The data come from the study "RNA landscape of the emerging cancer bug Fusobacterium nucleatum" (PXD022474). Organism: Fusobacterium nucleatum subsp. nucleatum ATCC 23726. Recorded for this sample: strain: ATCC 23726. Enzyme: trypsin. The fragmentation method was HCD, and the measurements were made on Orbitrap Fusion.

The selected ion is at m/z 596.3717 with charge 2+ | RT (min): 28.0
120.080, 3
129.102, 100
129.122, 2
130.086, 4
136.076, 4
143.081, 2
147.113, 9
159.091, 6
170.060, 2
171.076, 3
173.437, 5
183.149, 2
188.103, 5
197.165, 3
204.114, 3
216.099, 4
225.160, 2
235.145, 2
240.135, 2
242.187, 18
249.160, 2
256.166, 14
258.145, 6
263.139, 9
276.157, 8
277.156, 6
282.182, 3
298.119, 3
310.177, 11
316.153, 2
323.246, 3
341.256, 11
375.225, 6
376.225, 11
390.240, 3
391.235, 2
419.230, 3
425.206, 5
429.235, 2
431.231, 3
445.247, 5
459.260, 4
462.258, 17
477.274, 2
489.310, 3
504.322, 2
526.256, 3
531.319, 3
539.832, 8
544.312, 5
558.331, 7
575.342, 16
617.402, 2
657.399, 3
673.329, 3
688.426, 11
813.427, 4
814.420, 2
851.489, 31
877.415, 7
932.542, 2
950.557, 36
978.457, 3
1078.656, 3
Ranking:
  IKVYILSVEK, 0.99
Chemical formula: C57H98N12O15; Backbone bonds with an ion: 9 of 9; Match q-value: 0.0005; Taxon: Fusobacterium nucleatum
Peak labels:
129.102	y1-H2O
130.086	y1-NH3
136.076	imm. Y
147.113	y1
225.160	b2-NH3
235.145	internal-VY-CO
242.187	b2
249.160	internal-YI-CO
258.145	y2-H2O
263.139	internal-VY
276.157	y2
277.156	internal-YI
316.153	internal-SVE
323.246	b3-H2O
341.256	b3
375.225	y3
376.225	internal-VYI
390.240	internal-YIL
391.235	internal-KVY
429.235	internal-LSVE
462.258	y4
477.274	internal-YILS
489.310	internal-VYIL
504.322	b4
531.319	y9-NH3^2
539.832	y9^2
575.342	y5
617.402	b5
688.426	y6
851.489	y7
932.542	y8-H2O
950.557	y8
1078.656	y9